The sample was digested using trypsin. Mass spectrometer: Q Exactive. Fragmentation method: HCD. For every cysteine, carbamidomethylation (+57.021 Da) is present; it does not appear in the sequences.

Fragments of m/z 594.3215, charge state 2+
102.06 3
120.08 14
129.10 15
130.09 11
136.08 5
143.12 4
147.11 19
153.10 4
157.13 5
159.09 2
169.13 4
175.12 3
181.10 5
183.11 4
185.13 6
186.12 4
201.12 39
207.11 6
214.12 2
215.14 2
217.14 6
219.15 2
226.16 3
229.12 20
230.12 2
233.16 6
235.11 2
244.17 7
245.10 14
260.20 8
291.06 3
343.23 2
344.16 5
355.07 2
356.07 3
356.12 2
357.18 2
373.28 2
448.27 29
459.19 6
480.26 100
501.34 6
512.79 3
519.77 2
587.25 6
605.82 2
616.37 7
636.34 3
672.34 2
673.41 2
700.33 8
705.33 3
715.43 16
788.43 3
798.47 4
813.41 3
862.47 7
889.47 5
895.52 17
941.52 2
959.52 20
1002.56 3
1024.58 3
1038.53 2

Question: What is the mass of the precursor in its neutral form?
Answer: 1186.628 Da, the result of (m/z minus 1.00728) times 2.

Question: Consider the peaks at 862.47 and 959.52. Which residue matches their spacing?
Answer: Peak-to-peak difference 97.05; matches proline (P), residue mass 97.05.

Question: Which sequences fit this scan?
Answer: VEPM[Oxidation]VDQLLK 99%

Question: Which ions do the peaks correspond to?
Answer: 147.11 -> y1 | 260.20 -> y2 | 373.28 -> y3 | 501.34 -> y4 | 616.37 -> y5 | 715.43 -> y6 | 862.47 -> y7 | 959.52 -> y8 | 480.26 -> y8 2+ | 229.12 -> b2 | 129.10 -> y1-H2O | 130.09 -> y1-NH3 | 798.47 -> y7-CH4SO | 895.52 -> y8-CH4SO | 448.27 -> y8-CH4SO 2+ | 201.12 -> a2 | 245.10 -> int PM[Oxidation] | 344.16 -> int PM[Oxidation]V | 357.18 -> int DQL | 459.19 -> int PM[Oxidation]VD | 587.25 -> int PM[Oxidation]VDQ | 700.33 -> int PM[Oxidation]VDQL | 102.06 -> imm(E)
Likely co-fragmented peptide: IALTDNSLIAR (2+), giving 175.12 -> y1 | 185.13 -> b2 | 788.43 -> y7 | 889.47 -> y8 | 941.52 -> b9 | 1002.56 -> y9